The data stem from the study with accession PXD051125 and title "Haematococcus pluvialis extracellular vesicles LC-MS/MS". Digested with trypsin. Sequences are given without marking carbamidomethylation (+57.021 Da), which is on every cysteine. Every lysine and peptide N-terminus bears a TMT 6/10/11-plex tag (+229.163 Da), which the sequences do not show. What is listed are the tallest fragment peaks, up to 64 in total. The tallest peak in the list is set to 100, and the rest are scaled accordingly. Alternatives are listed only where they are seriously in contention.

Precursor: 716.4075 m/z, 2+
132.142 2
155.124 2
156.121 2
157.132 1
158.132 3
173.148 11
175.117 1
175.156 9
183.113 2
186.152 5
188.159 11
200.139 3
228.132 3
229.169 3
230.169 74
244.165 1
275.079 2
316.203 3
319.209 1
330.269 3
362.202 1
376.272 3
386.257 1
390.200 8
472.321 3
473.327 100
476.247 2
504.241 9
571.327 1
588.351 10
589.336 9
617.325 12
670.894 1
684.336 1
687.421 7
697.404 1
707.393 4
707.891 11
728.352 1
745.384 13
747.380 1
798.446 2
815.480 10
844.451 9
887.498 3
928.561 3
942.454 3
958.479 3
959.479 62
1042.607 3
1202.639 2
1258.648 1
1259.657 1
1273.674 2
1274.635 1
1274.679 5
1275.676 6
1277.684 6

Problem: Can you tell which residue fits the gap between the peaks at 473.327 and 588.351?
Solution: The residue matching the gap of 115.024 is aspartate (D), residue mass 115.027.

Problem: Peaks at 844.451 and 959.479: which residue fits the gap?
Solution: Delta = 115.028; match: aspartate (D) (residue mass 115.027).

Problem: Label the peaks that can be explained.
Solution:
- y1 +K, 376.27
- y2 +P, 473.33
- y3 +D, 588.35
- y4 +V, 687.42
- y5 +Q, 815.48
- y6 +I, 928.56
- y7 +N, 1042.61
- b1 +C, 390.20
- b2 +N, 504.24
- b3 +I, 617.33
- b4 +Q, 745.38
- b5 +V, 844.45
- b6 +D, 959.48
- y3-NH3, 571.33
- y5-NH3, 798.45
- b4-NH3, 728.35
- b6-NH3, 942.45
- a1, 362.20
- a2, 476.25
- a3, 589.34
- precursor-H2O++, 707.39
- precursor-NH3++, 707.89
- int NI-CO, 200.14
- int NI, 228.13
- whole tag, 230.17

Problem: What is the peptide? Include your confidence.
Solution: CNIQVDPK
Estimated confidence: 0.99

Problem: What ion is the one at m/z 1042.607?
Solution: mz=1042.607; ion=y7; description=the last 7 residues (NIQVDPK), charge 1+

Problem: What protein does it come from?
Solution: Mitochondrial phosphate carrier 1 (HaLaN_13571, A0A699Z642, Haematococcus lacustris), residues 80 to 87; number of other genes with the same peptide: 1.

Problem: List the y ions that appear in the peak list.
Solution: y1, y2, y3, y4, y5, y6 and y7.